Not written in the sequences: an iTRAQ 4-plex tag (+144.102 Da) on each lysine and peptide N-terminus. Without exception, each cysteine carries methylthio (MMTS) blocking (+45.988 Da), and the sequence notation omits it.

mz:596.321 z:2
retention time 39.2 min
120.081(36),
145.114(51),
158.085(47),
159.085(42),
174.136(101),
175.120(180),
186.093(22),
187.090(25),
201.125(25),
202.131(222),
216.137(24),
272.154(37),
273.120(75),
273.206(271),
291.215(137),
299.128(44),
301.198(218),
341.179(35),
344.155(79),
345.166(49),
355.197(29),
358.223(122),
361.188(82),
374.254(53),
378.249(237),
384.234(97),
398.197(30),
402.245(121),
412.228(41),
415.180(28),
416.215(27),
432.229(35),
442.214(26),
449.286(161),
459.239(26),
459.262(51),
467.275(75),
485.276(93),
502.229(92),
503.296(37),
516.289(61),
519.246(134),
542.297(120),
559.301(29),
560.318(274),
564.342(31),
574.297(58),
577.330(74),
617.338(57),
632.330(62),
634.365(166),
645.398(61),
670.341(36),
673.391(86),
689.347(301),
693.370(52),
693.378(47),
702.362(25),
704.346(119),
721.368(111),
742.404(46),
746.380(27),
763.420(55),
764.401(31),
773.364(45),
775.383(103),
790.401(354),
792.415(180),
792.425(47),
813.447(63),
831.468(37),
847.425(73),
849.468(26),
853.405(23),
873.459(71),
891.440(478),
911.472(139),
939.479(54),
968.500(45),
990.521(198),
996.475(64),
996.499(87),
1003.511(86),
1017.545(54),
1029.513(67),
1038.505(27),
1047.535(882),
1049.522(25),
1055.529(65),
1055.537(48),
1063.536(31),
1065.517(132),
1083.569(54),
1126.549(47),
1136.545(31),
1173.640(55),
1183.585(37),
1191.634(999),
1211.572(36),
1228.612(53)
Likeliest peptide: GVTTGISAADR
Probability: 99%
Next best: none in contention
PTMs: only the fixed ones | Chemical formula: C46[13C]3H86N15[15N]O18 | Monoisotopic mass: 1190.6377 Da | Intensity explained: 40% | Cleavages seen: 8 of 10 | Taxon: Acidithiobacillus ferrooxidans | Observed mass: 1190.627 Da | Order not shown by the fragments: S7-A8, A9-D10
Identified fragments: 175.120: y1 +R, 361.188: y3 +AD, 519.246: y5 +SA, 632.330: y6 +I, 689.347: y7 +G, 790.401: y8 +T, 891.440: y9 +T, 990.521: y10 +V, 202.131: b1 +G, 301.198: b2 +V, 402.245: b3 +T, 503.296: b4 +T, 560.318: b5 +G, 673.391: b6 +I, 831.468: b8 +SA, 1017.545: b10 +AD, 273.120: y2-NH3, 344.155: y3-NH3, 502.229: y5-NH3, 773.364: y8-NH3, 873.459: y9-H2O, 384.234: b3-H2O, 485.276: b4-H2O, 542.297: b5-H2O, 813.447: b8-H2O, 174.136: a1, 273.206: a2, 374.254: a3
Apparently also in the isolation window: QRYEAFGSAGQASK, charge 3, m/z 596.64; its peaks: 291.215: y1, 378.249: y2, 449.286: y3, 634.365: y5, 792.415: b5, 939.479: b6, 996.499: b7

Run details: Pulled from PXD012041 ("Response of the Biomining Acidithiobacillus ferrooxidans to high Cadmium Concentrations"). The sample comes from Acidithiobacillus ferrooxidans ATCC 53993. Conditions of this sample: strain: ATCC 53993; material: cells; itraq mix: control (114), adapted to 100 mM CdSO4 (115), 60 min shock in 75 mM CdSO4 (116). The sample was digested using trypsin. Mass spectrometer used: TripleTOF 5600.